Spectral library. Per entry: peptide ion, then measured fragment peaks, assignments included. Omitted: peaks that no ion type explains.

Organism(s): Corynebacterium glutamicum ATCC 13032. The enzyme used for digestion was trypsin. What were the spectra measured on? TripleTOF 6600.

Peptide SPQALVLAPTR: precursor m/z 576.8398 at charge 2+
x=175.119 y=38 = y1
x=356.196 y=81 = y3-NH3
x=384.191 y=18 = b4
x=444.263 y=43 = y4
x=557.336 y=38 = y5
x=596.351 y=19 = b6
x=656.411 y=62 = y6
x=769.486 y=100 = y7
x=840.534 y=76 = y8
x=951.560 y=49 = y9-NH3
x=968.600 y=49 = y9
ID confidence: very high, 99%

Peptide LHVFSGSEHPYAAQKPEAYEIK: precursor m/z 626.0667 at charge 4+
x=110.073 y=68 = immonium H
x=120.080 y=39 = immonium F
x=129.102 y=55 = y1-H2O
x=136.076 y=17 = immonium Y
x=147.115 y=14 = y1
x=223.154 y=22 = a2
x=240.138 y=16 = b4-H2O++
x=251.151 y=100 = b2
x=260.198 y=13 = y2
x=298.141 y=41 = int PEA
x=332.163 y=17 = b9+++
x=350.224 y=23 = b3
x=364.148 y=8 = int EAY
x=371.228 y=5 = y3-H2O
x=406.199 y=5 = int YEI
x=552.297 y=5 = y4
x=553.299 y=6 = y9++
x=590.250 y=25 = int PEAYE
x=623.338 y=12 = y5
x=710.348 y=5 = b7-H2O
x=752.376 y=10 = y6
x=831.416 y=4 = y7-H2O
x=849.428 y=36 = y7
x=857.431 y=4 = b8
x=977.540 y=11 = y8
x=1076.542 y=7 = y19++
x=1507.754 y=6 = y13
ID confidence: very high, 99%

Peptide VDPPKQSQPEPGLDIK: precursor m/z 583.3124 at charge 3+
x=129.104 y=27 = y1-H2O
x=130.088 y=16 = y1-NH3
x=147.114 y=20 = y1
x=187.109 y=27 = a2
x=215.103 y=15 = b2
x=260.200 y=17 = y2
x=323.209 y=21 = int PPK
x=326.145 y=4 = int QSQ-H2O
x=344.158 y=5 = int QSQ
x=354.211 y=13 = int PKQ
x=383.194 y=100 = int PGLD
x=409.201 y=4 = b4
x=451.267 y=7 = int PPKQ
x=488.307 y=5 = y4
x=496.280 y=17 = int PGLDI
x=537.302 y=11 = b5
x=538.297 y=16 = int PPKQS
x=545.332 y=8 = y5
x=597.313 y=4 = y11-H2O++
x=624.381 y=10 = y6-H2O
x=642.378 y=94 = y6
x=666.354 y=41 = int PPKQSQ
x=868.481 y=21 = y8
ID confidence: very high, 99%